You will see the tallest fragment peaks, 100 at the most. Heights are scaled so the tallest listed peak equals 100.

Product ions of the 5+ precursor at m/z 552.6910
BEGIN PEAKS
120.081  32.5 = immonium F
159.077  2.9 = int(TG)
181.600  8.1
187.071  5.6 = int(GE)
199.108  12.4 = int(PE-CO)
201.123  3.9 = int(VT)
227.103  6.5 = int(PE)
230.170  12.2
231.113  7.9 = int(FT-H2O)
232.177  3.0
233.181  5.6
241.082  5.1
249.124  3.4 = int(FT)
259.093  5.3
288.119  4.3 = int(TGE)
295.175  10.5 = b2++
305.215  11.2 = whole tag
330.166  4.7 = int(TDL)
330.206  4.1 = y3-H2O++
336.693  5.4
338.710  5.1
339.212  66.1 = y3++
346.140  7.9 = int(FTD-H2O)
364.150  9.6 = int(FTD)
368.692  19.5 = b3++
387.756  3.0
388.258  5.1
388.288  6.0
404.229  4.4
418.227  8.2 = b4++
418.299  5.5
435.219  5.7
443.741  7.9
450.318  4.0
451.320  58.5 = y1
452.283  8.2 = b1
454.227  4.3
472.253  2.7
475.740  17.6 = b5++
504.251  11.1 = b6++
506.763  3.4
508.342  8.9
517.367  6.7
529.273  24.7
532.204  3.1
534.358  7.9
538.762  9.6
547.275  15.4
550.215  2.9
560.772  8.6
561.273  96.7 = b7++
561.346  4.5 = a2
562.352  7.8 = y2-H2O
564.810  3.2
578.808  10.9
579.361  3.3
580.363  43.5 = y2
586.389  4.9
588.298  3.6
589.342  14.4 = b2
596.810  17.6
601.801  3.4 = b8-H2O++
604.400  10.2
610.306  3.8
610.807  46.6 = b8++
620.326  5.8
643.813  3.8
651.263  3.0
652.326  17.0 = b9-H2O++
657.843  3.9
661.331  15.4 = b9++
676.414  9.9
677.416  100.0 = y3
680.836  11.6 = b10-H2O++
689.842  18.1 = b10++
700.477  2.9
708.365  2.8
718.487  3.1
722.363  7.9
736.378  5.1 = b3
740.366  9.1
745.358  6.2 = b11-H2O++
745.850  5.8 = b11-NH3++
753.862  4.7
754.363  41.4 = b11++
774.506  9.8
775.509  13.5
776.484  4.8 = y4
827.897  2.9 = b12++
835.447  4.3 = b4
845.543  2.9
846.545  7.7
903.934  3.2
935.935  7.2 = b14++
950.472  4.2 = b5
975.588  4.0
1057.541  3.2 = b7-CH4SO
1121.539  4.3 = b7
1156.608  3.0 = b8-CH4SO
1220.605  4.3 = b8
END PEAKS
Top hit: [TMTpro]-FHM[Oxidation]VDGNVTGEFTDLVPEK[TMTpro] (0.99)
Mods: a TMTpro tag on the N-terminus, oxidation on M3 and a TMTpro tag on K19 | Chemical formula: C111[13C]14H193N25[15N]4O38S | Calculated monoisotopic mass: 2758.4133 Da | Matched intensity: 70% | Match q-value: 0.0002 | Protein match: Activator of 90 kDa heat shock protein ATPase homolog 1 (Ahsa1, Q8BK64) | Protein positions: 250-268 | Order taken from the database: T13-D14

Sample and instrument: Organism of origin: Mus musculus. Recorded for this sample: multiplex: pooled TMTpro-16plex channels of mixed experimental conditions. Protein cleavage by trypsin. These are HCD spectra acquired on Orbitrap Eclipse.